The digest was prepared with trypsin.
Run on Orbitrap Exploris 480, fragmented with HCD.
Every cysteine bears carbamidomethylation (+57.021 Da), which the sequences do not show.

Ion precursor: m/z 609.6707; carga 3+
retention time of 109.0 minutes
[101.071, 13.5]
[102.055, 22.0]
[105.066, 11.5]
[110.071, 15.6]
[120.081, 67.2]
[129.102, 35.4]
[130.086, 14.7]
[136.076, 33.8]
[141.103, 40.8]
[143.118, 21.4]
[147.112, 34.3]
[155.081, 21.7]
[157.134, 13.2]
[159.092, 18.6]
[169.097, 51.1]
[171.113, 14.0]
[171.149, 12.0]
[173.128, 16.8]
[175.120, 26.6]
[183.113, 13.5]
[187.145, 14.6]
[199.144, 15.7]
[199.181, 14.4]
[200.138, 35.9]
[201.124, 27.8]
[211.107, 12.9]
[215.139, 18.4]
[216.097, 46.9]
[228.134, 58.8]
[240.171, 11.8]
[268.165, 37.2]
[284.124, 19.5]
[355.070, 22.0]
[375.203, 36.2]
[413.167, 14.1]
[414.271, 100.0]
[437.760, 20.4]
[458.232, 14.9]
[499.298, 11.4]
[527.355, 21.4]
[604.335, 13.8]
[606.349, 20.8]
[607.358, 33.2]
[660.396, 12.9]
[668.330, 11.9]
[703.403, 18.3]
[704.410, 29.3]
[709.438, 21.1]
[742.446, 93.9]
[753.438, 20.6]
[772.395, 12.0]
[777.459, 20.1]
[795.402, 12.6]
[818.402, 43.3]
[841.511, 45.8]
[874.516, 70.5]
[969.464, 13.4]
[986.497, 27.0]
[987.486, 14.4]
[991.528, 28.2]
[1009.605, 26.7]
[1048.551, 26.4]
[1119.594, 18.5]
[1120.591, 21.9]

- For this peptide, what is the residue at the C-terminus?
  Lysine, K.

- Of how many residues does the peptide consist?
  Number of residues: 17.

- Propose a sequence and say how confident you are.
  - INFLNTDPAVSQIPAVK (prob. 99%)

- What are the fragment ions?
  y4 (414.271), y7 (742.446), imm(F) (120.081), b2 (228.134), y8 (841.511), b7 (818.402), PAV internal (268.165), b3 (375.203), a2 (200.138), y1-H2O (129.102), y1 (147.112), b9 (986.497), y10 (1009.605), y5 (527.355), DPA internal (284.124), y1-NH3 (130.086), y12-H2O²⁺ (604.335), imm(Q) (101.071), b9-NH3 (969.464), b2-NH3 (211.107)